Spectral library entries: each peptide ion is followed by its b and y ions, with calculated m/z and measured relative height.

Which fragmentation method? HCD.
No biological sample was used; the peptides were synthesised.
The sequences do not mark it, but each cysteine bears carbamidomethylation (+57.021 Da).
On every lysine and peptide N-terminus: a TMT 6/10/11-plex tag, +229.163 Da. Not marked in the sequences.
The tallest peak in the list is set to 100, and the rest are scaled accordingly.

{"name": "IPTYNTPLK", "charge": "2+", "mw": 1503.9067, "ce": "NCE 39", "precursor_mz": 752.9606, "mzs": [343.2543, 586.4125, 376.2757, 1162.6670, 687.4603, 489.3598, 801.5032, 541.3547, 818.4610, 964.5665, 440.3070, 704.4180, 919.5087, 1065.6141, 581.8371], "intensities": [100.0, 63.0, 47.0, 14.0, 10.0, 6.0, 6.0, 4.0, 4.0, 4.0, 2.0, 2.0, 2.0, 2.0, 1.0], "ion": ["b1", "y3", "y1", "y8", "y4", "y2", "y5", "b3", "b5", "y6", "b2", "b4", "b6", "y7", "y8++"]}

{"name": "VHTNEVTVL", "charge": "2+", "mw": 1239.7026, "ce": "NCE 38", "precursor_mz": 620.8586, "mzs": [405.7190, 341.1977, 810.4307, 455.2532, 466.2975, 567.3452, 329.2386, 681.3881, 231.1703, 909.4991, 505.7770, 1010.5468], "intensities": [100.0, 27.0, 16.0, 15.0, 14.0, 7.0, 6.0, 6.0, 5.0, 5.0, 4.0, 2.0], "ion": ["b5++", "b4++", "b5", "b6++", "b2", "b3", "b1", "b4", "y2", "b6", "b7++", "b7"]}

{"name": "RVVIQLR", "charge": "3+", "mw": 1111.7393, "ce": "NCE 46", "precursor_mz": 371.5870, "mzs": [175.1190, 193.6393, 416.2616, 292.7077, 288.2030, 529.3456, 386.2713, 243.1735, 628.4141, 485.3397, 584.4081, 727.4825, 413.2790], "intensities": [100.0, 45.0, 17.0, 15.0, 14.0, 14.0, 10.0, 9.0, 8.0, 7.0, 6.0, 4.0, 2.0], "ion": ["y1", "b1++", "y3", "b3++", "y2", "y4", "b1", "b2++", "y5", "b2", "b3", "y6", "b5++"]}

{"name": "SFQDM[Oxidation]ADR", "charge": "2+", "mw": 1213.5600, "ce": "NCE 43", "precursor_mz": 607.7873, "mzs": [175.1190, 707.3562, 464.2707, 317.2022, 592.3292, 361.1830, 290.1459, 508.2184, 854.3916, 1040.4557], "intensities": [100.0, 78.0, 22.0, 21.0, 18.0, 11.0, 7.0, 3.0, 1.0, 1.0], "ion": ["y1", "b4", "b2", "b1", "b3", "y3", "y2", "y4", "b5", "b7"]}

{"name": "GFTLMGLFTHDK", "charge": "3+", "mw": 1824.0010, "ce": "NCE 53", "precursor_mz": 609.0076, "mzs": [535.3077, 648.3918, 376.2757, 491.3027, 434.2601, 287.1917, 836.4538, 779.4323, 314.6844, 628.3616, 729.4092, 949.5378], "intensities": [100.0, 67.0, 60.0, 58.0, 52.0, 34.0, 24.0, 22.0, 12.0, 8.0, 2.0, 1.0], "ion": ["b3", "b4", "y1", "y2", "b2", "b1", "b6", "b5", "y3++", "y3", "y4", "b7"]}

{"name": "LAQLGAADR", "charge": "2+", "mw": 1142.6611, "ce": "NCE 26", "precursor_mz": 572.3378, "mzs": [175.1190, 969.5566, 801.4213, 343.2543, 542.3500, 783.4926, 414.2914, 655.4340, 489.2416, 712.4555, 730.3842, 854.5297, 602.3256, 290.1459, 361.1830, 432.2201], "intensities": [100.0, 75.0, 29.0, 25.0, 15.0, 14.0, 13.0, 13.0, 10.0, 10.0, 10.0, 10.0, 5.0, 1.0, 1.0, 1.0], "ion": ["y1", "b8", "y8", "b1", "b3", "b6", "b2", "b4", "y5", "b5", "y7", "b7", "y6", "y2", "y3", "y4"]}

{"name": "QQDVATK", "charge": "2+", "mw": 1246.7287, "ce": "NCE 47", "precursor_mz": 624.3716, "mzs": [601.3143, 358.2288, 376.2757, 477.3234, 548.3605, 647.4290, 700.3827, 771.4199, 486.2874, 762.4559, 890.5145], "intensities": [100.0, 45.0, 35.0, 33.0, 31.0, 23.0, 23.0, 13.0, 12.0, 12.0, 10.0], "ion": ["b3", "b1", "y1", "y2", "y3", "y4", "b4", "b5", "b2", "y5", "y6"]}

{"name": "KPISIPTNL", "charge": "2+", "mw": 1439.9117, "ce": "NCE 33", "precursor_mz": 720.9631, "mzs": [499.3441, 444.2453, 997.6810, 442.8021, 587.4281, 655.4158, 598.3943, 884.5970, 246.1448, 547.8705, 347.1925, 797.5649, 684.4809, 854.4982, 1195.7815, 132.1019], "intensities": [100.0, 75.0, 61.0, 34.0, 34.0, 31.0, 30.0, 29.0, 20.0, 10.0, 7.0, 6.0, 3.0, 3.0, 3.0, 2.0], "ion": ["b5++", "y4", "b5", "b4++", "b1", "b8++", "b7++", "b4", "y2", "b6++", "y3", "b3", "b2", "y8", "b7", "y1"]}